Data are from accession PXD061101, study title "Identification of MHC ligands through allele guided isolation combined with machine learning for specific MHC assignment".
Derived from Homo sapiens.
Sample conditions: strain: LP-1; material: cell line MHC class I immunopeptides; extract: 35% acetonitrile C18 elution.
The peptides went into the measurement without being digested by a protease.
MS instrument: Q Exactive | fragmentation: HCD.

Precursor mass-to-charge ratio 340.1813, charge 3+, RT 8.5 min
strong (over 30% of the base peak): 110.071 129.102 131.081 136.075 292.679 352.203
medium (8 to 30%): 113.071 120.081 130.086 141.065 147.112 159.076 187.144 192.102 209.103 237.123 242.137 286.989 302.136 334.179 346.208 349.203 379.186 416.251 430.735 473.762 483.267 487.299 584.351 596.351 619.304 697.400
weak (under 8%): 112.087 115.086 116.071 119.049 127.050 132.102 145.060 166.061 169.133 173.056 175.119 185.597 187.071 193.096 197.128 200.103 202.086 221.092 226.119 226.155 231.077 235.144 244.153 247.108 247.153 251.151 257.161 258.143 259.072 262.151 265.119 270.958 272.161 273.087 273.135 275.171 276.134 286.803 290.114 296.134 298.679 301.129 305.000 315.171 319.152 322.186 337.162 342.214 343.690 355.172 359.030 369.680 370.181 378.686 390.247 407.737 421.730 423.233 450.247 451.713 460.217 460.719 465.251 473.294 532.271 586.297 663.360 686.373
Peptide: GTYTIHAQK
Certainty: confident
PTMs: none
Elemental formula: C45H71N13O14
Monoisotopic mass: 1017.5243 Da
Precursor mass error: -2.2 ppm
Bonds covered: 7 of 8
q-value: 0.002
Fragment assignments: 110.071 = Imm-H | 129.102 = y1-H2O | 130.086 = y1-NH3 | 131.081 = a2 | 136.075 = Imm-Y | 141.065 = b2-H2O | 147.112 = y1 | 159.076 = b2 | 242.137 = y4^2+ | 257.161 = y2-H2O | 258.143 = y2-NH3 | 275.171 = y2 | 298.679 = y5^2+ | 322.186 = int(IHA) | 334.179 = precursor-H2O^3+ | 337.162 = int(HAQ) | 346.208 = y3 | 349.203 = y6^2+ | 421.730 = y7-H2O^2+ | 423.233 = int(TIHA) | 430.735 = y7^2+ | 450.247 = int(IHAQ) | 483.267 = y4 | 596.351 = y5 | 697.400 = y6